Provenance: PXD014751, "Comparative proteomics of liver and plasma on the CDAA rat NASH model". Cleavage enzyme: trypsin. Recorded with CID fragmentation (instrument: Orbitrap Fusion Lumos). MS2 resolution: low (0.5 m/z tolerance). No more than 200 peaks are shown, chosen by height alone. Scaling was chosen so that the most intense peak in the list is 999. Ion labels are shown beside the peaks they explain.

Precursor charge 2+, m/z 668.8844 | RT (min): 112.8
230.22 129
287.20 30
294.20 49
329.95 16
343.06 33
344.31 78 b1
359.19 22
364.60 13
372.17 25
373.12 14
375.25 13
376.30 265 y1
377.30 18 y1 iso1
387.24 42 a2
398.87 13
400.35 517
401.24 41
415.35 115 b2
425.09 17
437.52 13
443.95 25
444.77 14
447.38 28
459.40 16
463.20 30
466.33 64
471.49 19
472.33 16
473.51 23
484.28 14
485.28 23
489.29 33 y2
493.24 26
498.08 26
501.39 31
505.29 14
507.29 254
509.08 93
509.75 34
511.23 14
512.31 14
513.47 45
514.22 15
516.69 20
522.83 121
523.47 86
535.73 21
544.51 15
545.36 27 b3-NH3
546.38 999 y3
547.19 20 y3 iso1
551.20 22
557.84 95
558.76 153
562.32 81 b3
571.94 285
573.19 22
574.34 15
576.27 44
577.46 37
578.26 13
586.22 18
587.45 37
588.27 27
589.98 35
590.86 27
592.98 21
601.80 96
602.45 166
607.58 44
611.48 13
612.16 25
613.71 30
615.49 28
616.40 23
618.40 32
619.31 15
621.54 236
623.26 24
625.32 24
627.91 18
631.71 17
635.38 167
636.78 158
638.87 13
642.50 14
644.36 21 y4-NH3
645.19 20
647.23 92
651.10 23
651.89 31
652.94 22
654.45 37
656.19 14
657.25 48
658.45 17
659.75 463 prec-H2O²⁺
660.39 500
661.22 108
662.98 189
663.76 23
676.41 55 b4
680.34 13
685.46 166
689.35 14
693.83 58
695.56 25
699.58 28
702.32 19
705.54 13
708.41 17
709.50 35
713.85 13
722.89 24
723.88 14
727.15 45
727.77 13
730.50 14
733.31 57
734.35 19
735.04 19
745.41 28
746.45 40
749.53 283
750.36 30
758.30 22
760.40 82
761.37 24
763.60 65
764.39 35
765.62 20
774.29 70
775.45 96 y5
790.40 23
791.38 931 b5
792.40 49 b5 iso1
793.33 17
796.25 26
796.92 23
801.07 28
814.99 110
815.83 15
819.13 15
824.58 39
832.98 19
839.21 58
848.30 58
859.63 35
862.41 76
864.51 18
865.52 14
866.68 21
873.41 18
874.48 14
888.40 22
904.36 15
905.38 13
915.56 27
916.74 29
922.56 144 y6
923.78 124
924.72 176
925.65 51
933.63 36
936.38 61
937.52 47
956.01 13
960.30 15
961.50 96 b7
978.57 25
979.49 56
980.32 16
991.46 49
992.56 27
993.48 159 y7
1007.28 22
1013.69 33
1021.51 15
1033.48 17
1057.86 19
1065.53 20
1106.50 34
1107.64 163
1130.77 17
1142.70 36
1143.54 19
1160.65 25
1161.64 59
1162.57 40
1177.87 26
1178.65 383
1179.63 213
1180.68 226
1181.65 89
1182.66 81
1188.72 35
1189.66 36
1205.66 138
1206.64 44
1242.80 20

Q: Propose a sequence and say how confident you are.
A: (tmt)-NAFNDGLK(tmt), 0.99